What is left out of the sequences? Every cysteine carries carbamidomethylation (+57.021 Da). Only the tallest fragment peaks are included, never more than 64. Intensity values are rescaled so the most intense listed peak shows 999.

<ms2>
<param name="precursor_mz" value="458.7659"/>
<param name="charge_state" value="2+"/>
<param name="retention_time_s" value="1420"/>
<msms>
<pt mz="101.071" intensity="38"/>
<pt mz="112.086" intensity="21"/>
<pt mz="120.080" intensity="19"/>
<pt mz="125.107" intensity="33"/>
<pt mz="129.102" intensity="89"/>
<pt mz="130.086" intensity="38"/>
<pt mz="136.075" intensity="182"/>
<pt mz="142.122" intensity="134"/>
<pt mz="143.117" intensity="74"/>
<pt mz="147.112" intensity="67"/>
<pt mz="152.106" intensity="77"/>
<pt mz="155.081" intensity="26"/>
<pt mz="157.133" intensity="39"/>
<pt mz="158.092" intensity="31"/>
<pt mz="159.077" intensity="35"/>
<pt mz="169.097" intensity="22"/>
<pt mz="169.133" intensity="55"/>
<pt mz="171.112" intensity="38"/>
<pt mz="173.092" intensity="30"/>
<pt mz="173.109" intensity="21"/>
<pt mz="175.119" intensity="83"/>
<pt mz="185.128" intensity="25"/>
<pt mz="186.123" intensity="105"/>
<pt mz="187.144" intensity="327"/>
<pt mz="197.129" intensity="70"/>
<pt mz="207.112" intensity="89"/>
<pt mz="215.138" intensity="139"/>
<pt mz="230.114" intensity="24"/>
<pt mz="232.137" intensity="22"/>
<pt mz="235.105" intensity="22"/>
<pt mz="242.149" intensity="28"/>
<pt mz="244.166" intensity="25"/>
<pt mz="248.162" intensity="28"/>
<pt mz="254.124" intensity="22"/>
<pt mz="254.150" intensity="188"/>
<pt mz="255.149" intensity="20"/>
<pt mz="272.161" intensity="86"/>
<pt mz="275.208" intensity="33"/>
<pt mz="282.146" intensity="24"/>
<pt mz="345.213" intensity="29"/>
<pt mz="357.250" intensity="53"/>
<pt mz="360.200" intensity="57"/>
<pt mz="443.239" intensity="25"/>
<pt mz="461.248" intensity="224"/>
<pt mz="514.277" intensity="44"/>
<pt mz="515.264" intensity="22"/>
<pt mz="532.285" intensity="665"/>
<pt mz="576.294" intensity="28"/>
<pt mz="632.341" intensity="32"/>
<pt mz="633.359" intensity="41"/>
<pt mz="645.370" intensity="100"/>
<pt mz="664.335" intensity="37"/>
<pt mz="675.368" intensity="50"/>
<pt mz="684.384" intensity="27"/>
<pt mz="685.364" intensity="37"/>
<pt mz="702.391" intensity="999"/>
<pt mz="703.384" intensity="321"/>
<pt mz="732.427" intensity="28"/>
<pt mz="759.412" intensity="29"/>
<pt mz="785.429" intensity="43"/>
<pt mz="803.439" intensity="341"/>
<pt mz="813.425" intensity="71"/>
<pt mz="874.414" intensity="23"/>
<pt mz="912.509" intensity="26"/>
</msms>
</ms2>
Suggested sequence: LTGIATQGR (0.50); ITGIATQGR (0.50)
Measured neutral mass: 915.517 Da
Peak labels under the best match:
mz,ion
702.391,y7
532.285,y5
803.439,y8
187.144,a2
461.248,y4
254.150,b3-H2O
215.138,b2
645.370,y6
272.161,b3
175.119,y1
143.117,int(GI-CO)
197.129,b2-H2O
360.200,y3
514.277,y5-H2O
785.429,y8-H2O
157.133,int(IA-CO)
101.071,imm. Q
171.112,int(GI)
685.364,y7-NH3
159.077,int(TG)
158.092,y1-NH3
173.092,int(AT)
242.149,int(GIA)
684.384,y7-H2O
155.081,int(AT-H2O)
244.166,a3
443.239,y4-H2O
185.128,int(IA)
230.114,int(TQ)
112.086,imm. R-NH3

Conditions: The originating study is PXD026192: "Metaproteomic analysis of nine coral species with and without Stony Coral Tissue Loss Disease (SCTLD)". The sample: organism: Colpophyllia natans; material: coral nubbin (tissue with skeleton). Digestion enzyme: trypsin. Source instrument: Orbitrap Fusion Lumos.